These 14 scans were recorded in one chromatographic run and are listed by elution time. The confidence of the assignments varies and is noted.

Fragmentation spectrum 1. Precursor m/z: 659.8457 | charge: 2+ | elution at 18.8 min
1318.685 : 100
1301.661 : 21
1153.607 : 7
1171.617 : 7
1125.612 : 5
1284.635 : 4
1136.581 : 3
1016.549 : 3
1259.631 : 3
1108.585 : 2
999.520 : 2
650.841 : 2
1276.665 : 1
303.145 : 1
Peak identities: 303.145 (y2), 650.841 (p-H2O^2), 999.520 (b8-NH3), 1016.549 (b8), 1125.612 (a9), 1136.581 (b9-NH3), 1153.607 (b9), 1318.685 (p)
Leading candidate: RPRLNQHNHF [toss-up]

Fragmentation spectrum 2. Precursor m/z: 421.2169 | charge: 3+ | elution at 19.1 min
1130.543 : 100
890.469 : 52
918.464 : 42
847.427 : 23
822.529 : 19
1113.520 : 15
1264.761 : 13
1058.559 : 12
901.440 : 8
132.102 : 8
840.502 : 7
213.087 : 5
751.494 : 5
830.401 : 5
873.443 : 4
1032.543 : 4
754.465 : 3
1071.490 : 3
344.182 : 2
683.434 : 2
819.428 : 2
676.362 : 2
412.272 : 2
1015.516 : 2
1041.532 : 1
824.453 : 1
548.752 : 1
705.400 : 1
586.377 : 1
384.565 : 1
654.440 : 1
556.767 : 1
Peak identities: 132.102 (y1), 213.087 (int PD), 344.182 (y3), 556.767 (b10-H2O^2), 676.362 (b5), 819.428 (a7), 830.401 (b7-NH3), 847.427 (b7), 890.469 (a8), 901.440 (b8-NH3), 918.464 (b8), 1015.516 (b9), 1113.520 (b10-NH3), 1130.543 (b10)
Leading candidate: RPRHEGNAPDL [near certain]

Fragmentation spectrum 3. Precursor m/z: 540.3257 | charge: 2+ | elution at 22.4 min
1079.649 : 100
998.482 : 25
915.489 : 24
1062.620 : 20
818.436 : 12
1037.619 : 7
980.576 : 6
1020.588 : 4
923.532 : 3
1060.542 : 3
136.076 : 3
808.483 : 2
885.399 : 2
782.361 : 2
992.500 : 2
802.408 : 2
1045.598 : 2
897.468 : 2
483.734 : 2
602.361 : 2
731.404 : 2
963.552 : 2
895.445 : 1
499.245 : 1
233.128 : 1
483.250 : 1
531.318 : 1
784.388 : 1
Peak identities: 531.318 (p-H2O^2), 808.483 (b6), 923.532 (y8), 1079.649 (p)
Leading candidate: RPELRRPGV [very likely]

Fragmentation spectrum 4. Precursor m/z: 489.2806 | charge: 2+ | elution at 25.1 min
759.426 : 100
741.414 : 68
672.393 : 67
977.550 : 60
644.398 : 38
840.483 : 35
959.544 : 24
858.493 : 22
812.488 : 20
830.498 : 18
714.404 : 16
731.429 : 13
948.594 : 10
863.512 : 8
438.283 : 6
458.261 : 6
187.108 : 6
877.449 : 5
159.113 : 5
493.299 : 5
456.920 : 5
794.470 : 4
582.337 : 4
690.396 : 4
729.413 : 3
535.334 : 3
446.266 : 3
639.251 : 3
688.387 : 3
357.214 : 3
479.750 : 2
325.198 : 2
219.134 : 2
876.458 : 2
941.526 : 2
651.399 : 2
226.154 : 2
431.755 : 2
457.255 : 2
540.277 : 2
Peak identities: 159.113 (int SV-CO), 187.108 (int SV), 219.134 (y2), 325.198 (b3), 438.283 (b4), 535.334 (b5), 540.277 (y5), 644.398 (a6), 672.393 (b6), 688.387 (int PRLPHS), 731.429 (a7), 741.414 (b7-H2O), 759.426 (b7), 830.498 (a8), 840.483 (b8-H2O), 858.493 (b8), 977.550 (p)
Leading candidate: APRLPHSVT [near certain]

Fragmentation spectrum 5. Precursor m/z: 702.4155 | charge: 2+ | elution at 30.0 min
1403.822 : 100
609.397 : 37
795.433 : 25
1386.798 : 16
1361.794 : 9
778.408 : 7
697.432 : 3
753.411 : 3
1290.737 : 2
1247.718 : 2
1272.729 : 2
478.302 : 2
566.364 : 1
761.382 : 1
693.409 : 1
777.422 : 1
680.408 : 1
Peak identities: 478.302 (int PPLAV), 566.364 (b4), 609.397 (y6), 680.408 (b5), 693.409 (p-H2O^2), 777.422 (b6-H2O), 778.408 (b6-NH3), 795.433 (b6), 1247.718 (y11), 1272.729 (b11), 1403.822 (p)
Leading candidate: RPRRNDPPLAVL [very likely]

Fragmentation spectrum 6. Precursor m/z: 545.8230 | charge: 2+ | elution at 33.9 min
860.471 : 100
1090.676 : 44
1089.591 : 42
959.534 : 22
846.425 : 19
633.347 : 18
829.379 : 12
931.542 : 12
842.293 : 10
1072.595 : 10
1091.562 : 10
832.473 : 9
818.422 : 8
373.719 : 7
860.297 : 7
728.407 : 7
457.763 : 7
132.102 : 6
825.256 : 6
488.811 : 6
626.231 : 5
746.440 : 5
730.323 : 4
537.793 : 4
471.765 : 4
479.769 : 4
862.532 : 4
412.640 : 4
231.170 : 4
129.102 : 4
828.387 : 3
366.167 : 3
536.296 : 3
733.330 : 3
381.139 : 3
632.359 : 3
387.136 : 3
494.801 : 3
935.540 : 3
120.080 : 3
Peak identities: 132.102 (y1), 231.170 (y2), 373.719 (b6^2), 471.765 (b8-NH3^2), 633.347 (b5), 832.473 (a7), 860.471 (b7), 931.542 (a8), 959.534 (b8)
Leading candidate: RPLHELNVL [near certain]

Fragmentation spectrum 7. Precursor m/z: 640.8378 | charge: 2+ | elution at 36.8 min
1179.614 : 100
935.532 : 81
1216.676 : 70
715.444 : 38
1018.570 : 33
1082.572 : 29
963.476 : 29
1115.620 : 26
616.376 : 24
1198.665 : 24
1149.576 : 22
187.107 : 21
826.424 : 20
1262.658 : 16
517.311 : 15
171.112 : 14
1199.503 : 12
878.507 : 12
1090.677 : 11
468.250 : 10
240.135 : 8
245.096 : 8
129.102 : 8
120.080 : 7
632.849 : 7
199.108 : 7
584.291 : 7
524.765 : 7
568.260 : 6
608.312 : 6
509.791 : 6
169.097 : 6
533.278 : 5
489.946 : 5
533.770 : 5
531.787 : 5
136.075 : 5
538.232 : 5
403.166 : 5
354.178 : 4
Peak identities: 136.075 (Y immonium), 171.112 (a2), 199.108 (b2), 245.096 (int PM[+15.9949]), 403.166 (b4), 517.311 (y4), 524.765 (b9^2), 533.278 (y9-NH3^2), 616.376 (y5), 715.444 (y6), 878.507 (y7), 935.532 (y8), 1018.570 (y9-CH4SO), 1082.572 (y9), 1115.620 (y10-CH4SO), 1149.576 (b10), 1179.614 (y10)
Leading candidate: TPM[+15.9949]GYVVRQTL [near certain]

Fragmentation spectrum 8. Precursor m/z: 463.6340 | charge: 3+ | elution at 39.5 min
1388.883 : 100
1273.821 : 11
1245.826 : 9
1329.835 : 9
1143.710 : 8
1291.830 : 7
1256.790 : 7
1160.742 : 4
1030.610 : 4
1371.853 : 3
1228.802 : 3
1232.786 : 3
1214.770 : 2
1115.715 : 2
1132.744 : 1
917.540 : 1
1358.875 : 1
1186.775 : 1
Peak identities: 917.540 (b8-NH3), 1030.610 (b9-NH3), 1132.744 (a10), 1143.710 (b10-NH3), 1160.742 (b10), 1214.770 (y11-H2O), 1232.786 (y11), 1245.826 (a11), 1256.790 (b11-NH3), 1273.821 (b11), 1388.883 (p)
Leading candidate: RPRSALPRLLLP [very likely]

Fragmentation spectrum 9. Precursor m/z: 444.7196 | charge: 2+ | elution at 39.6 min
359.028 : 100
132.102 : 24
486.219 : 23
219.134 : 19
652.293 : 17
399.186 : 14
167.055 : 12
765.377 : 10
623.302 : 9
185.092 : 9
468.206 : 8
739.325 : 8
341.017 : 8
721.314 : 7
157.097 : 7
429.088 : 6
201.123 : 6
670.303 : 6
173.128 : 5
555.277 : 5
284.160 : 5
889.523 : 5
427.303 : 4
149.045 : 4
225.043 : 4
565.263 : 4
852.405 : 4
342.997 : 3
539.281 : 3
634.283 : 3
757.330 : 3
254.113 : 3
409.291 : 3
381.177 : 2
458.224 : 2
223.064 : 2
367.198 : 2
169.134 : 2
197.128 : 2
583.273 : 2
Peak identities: 132.102 (y1), 157.097 (a2), 169.134 (int PV-CO), 185.092 (b2), 197.128 (int PV), 201.123 (y2-H2O), 219.134 (y2), 284.160 (b3), 381.177 (b4-H2O), 399.186 (b4), 458.224 (a5), 468.206 (b5-H2O), 486.219 (b5), 555.277 (a6), 565.263 (b6-H2O), 583.273 (b6), 652.293 (b7-H2O), 670.303 (b7), 739.325 (b8-H2O), 757.330 (b8)
Leading candidate: SPVDSPSSL [near certain]

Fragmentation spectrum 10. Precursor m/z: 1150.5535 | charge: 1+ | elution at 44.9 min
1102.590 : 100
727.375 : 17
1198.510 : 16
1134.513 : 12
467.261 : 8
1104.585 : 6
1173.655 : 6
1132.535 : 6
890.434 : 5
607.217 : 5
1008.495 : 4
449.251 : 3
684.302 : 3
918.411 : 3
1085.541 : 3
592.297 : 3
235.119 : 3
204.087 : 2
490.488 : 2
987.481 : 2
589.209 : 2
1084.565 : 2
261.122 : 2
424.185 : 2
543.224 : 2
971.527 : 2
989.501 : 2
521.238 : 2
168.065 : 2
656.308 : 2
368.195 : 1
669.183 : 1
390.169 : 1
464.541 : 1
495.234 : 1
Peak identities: 261.122 (b2), 424.185 (b3), 449.251 (y4-H2O), 467.261 (y4), 495.234 (int PYPH), 521.238 (b4), 656.308 (a5), 684.302 (b5), 727.375 (y6), 890.434 (y7), 918.411 (b7), 987.481 (y8), 1132.535 (p-H2O)
Leading candidate: YPYPYPHTL [near certain]

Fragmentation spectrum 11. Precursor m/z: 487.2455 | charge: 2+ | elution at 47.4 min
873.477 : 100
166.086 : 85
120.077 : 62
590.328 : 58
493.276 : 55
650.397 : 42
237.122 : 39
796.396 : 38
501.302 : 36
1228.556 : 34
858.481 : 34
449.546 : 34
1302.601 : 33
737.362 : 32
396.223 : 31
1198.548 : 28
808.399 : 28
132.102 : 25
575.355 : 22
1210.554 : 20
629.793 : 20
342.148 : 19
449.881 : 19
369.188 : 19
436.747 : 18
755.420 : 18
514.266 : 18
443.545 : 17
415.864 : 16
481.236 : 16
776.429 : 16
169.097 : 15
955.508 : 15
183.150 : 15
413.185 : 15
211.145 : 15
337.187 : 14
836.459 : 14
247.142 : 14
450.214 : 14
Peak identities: 166.086 (y1), 183.150 (a2), 211.145 (b2), 237.122 (y2), 342.148 (int PPM[+15.9949]), 396.223 (b4), 413.185 (int PPM[+15.9949]A), 493.276 (b5), 514.266 (y5-CH4SO), 590.328 (b6), 737.362 (b7), 796.396 (y8-CH4SO), 808.399 (b8)
Leading candidate: IPANPPM[+15.9949]AF [near certain]

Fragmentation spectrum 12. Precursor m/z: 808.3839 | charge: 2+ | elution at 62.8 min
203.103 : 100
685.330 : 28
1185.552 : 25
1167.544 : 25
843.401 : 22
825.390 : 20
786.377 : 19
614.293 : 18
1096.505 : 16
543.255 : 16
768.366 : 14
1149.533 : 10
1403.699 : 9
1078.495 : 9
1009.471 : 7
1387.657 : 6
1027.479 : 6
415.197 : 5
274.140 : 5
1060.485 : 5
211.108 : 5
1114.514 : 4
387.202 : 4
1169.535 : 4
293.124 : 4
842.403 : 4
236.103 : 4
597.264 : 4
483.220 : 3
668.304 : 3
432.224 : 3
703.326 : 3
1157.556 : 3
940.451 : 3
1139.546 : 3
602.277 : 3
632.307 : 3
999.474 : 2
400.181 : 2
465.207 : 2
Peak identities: 203.103 (y2), 211.108 (b2-H2O), 274.140 (y3), 415.197 (int PGPY), 543.255 (int PGPYQ), 602.277 (y7), 614.293 (int PGPYQA), 632.307 (int PYQAAT), 703.326 (y8), 842.403 (b8), 1387.657 (y15)
Leading candidate: [+42.0106]-SVPGPYQAATGPSSAPS [very likely]

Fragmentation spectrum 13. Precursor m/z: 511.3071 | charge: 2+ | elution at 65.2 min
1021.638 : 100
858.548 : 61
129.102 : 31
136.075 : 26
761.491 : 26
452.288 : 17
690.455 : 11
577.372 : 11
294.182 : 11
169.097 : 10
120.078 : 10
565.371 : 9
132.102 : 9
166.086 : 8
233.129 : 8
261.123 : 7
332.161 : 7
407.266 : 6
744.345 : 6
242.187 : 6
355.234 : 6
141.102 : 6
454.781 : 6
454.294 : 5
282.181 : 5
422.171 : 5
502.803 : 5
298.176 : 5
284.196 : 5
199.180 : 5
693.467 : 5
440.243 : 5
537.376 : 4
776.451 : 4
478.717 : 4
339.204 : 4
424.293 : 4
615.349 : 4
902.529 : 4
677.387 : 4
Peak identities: 120.078 (F immonium), 136.075 (Y immonium), 141.102 (int PA-CO), 166.086 (y1), 169.097 (int PA), 233.129 (a2), 242.187 (int LK), 261.123 (b2), 282.181 (int PAL), 284.196 (int LGL), 294.182 (y2), 332.161 (b3), 339.204 (int PALG), 355.234 (int ALGL), 407.266 (y3), 452.288 (int PALGL), 565.371 (int PALGLL), 577.372 (y5), 615.349 (b6), 690.455 (y6), 761.491 (y7), 858.548 (y8)
Leading candidate: YPALGLLKF [near certain]

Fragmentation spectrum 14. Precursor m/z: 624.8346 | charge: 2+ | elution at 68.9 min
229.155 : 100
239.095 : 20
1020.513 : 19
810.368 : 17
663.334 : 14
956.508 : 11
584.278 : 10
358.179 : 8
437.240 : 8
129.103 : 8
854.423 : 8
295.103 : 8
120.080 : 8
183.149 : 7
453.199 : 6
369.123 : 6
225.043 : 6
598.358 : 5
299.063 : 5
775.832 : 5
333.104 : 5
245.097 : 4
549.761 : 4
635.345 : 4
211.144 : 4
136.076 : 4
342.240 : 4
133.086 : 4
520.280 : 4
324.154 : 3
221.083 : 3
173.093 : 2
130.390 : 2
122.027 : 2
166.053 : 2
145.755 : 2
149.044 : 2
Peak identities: 211.144 (y2-H2O), 229.155 (y2), 245.097 (b2), 342.240 (y3), 358.179 (b3), 437.240 (int PLPE), 453.199 (int PEPE), 520.280 (b5-CH4SO), 584.278 (b5), 663.334 (int PLPEPE), 810.368 (b7), 956.508 (b9-CH4SO), 1020.513 (b9)
Leading candidate: M[+15.9949]PLPEPEPLPL [very likely]

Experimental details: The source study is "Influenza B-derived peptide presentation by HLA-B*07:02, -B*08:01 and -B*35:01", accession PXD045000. The biological source of the sample is Homo sapiens. Sample details: strain: C1R.B*07:02; material: B-lymphoblastoid cells; genotype: transfected with HLA-B*07:02; treatment: uninfected; extract: HLA class I peptides immunopurified with W6/32 antibody; fraction: pool 9. Protease digestion: not performed. The measurements were made on Q Exactive.